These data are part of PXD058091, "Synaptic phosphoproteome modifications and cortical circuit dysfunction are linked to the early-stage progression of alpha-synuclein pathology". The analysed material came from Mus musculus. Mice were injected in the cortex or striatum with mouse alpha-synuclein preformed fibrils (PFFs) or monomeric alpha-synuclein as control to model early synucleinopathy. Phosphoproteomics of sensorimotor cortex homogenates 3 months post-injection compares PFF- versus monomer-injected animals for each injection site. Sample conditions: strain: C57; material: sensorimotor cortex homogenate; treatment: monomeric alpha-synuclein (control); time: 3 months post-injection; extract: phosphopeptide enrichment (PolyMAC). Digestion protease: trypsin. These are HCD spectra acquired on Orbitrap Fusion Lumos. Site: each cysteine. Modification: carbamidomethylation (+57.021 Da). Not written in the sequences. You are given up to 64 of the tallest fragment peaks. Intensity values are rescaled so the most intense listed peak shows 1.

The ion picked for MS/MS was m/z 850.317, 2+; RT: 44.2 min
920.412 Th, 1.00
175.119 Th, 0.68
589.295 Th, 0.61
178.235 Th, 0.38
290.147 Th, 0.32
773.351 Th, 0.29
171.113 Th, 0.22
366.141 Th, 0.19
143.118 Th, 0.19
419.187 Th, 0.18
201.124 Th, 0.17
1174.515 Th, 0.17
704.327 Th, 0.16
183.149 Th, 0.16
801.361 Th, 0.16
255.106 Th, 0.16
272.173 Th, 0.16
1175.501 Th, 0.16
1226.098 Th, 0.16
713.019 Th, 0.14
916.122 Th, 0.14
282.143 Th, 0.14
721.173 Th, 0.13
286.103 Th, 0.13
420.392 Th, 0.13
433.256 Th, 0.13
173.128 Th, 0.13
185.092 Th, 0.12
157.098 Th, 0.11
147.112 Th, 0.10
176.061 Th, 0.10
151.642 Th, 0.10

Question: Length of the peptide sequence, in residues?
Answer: Length: 14 residues.

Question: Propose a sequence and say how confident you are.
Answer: ISES(+79.97)GQFS(+79.97)DGLEDR (95%) or IS(+79.97)ESGQFS(+79.97)DGLEDR (5%)
The site of the modification is ambiguous.

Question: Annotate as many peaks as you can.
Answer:
* 143.118 = internal GL-CO
* 171.113 = internal GL
* 173.128 = a2
* 175.119 = y1
* 201.124 = b2
* 290.147 = y2
* 419.187 = y3
* 589.295 = y5
* 704.327 = y6
* 773.351 = y7-H3PO4
* 920.412 = y8-H3PO4

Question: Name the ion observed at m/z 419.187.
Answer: m/z 419.187 is identified as y3, representing the last 3 residues (EDR), charge 1+.

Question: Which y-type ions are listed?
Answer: y1, y2, y3, y5 and y6.